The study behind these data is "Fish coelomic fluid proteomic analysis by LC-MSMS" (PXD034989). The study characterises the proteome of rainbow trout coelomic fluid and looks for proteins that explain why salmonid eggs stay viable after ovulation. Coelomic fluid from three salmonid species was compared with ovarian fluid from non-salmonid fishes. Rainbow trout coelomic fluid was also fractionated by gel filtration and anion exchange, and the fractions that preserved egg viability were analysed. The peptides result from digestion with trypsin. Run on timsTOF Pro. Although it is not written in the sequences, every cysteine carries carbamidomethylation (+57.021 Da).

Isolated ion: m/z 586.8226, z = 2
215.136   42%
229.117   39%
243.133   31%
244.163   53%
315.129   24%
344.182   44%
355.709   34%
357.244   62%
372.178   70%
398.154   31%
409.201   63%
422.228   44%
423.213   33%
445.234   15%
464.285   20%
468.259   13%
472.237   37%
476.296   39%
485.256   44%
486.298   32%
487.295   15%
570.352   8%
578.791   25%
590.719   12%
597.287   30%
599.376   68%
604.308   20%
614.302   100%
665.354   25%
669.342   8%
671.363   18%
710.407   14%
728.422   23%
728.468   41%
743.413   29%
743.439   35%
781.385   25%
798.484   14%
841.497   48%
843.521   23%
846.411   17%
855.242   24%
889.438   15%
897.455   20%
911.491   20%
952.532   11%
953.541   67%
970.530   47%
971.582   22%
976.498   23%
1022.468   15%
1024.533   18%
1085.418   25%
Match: TTELELELPK
Posterior probability: 0.99
Modifications: none; Elemental formula: C52H89N11O19; Calculated monoisotopic mass: 1171.6336 Da; Error: -2.5 ppm; Intensity explained: 34%; Neutral mass: 1171.631 Da
Peak annotations:
- 372.178: internal ELE
- 599.376: y5
- 357.244: y3
- 244.163: y2
- 841.497: y7
- 970.530: y8
- 344.182: internal TEL
- 485.256: internal ELEL
- 355.709: y6-H2O++
- 486.298: y4
- 728.422: y6
- 445.234: b4
- 710.407: y6-H2O
- 952.532: y8-H2O
- 669.342: b6-H2O